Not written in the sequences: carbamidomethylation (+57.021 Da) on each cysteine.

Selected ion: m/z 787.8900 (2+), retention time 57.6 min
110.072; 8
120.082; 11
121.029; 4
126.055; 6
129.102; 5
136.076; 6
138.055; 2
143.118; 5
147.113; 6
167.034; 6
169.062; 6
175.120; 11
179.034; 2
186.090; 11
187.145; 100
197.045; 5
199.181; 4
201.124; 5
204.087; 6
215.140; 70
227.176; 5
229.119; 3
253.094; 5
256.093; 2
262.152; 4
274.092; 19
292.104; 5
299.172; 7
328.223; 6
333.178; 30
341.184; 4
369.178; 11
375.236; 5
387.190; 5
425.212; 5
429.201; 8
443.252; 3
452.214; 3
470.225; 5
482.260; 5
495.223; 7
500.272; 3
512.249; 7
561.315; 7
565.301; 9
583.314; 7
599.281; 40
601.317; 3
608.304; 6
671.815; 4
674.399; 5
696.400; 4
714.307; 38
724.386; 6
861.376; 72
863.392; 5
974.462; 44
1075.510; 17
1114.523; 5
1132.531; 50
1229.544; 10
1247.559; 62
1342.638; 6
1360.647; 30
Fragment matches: y(1) (175.120) | y(2) (262.152) | y(3) (425.212) | y(4) (512.249) | y(5) (599.281) | y(6) (714.307) | y(7) (861.376) | y(8) (974.462) | y(9) (1075.510) | y(10) (1132.531) | y(11) (1247.559) | y(12) (1360.647) | b(2) (215.140) | b(3) (328.223) | b(4) (443.252) | b(5) (500.272) | b(6) (601.317) | y(4)-17 (495.223) | y(10)-18 (1114.523) | y(11)-18 (1229.544) | y(12)-18 (1342.638) | y(12)-18^2+ (671.815) | b(5)-18 (482.260) | b(6)-18 (583.314) | b(7)-18 (696.400) | a(2) (187.145) | internal LL-28 (199.181) | internal LD-28 (201.124) | internal LL (227.176) | internal LD (229.119) | internal LDGT (387.190) | imm(F) (120.082) | imm(Y) (136.076)
Leading candidate: TLLDGTLFDSSYSR
Confidence in the match: 99%
Molecular formula: C69H107N17O25
Calculated mass: 1573.7624 Da
Share of listed intensity explained: 75%
Bond coverage: 12 of 13
Taxon: Homo sapiens

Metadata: The sample originates from Homo sapiens. Which fragmentation method? HCD.